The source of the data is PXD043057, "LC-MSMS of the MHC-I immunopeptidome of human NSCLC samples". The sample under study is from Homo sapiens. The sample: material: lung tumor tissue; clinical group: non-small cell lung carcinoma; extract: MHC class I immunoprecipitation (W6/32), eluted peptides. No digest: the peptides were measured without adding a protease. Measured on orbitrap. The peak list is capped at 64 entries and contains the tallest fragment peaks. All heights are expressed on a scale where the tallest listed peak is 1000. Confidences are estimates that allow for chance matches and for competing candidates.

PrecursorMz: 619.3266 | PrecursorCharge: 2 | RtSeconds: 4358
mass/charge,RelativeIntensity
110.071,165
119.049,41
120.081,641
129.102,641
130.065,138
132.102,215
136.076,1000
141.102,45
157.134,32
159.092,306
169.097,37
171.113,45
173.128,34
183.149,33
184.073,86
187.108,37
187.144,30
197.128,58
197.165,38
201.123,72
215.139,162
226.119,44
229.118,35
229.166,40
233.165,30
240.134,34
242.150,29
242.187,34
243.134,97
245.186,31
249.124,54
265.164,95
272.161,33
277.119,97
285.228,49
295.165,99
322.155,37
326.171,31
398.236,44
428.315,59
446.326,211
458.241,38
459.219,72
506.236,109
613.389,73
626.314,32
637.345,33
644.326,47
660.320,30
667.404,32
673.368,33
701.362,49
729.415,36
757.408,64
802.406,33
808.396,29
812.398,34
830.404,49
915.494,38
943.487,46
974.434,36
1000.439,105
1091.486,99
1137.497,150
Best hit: IEDKTGLWYL, 99%
PTMs: none
Elemental formula: C59H88N12O17
Calculated monoisotopic mass: 1236.6390 Da
Bonds covered: 5 of 9
Protein match: Sodium-coupled neutral amino acid symporter 2 (SLC38A2, Q96QD8)
Location: 183-192
Neutral mass: 1236.639 Da
Peak annotations:
immonium Y	136.076
immonium W	159.092
y1+	132.102
a2+	215.139
y2+	295.165
b2+	243.134
b7+	757.408
b6+	644.326
b8+	943.487
a8+	915.494
internal-TGLW	458.241
a7+	729.415
internal-TGL	272.161
b6-H2O+	626.314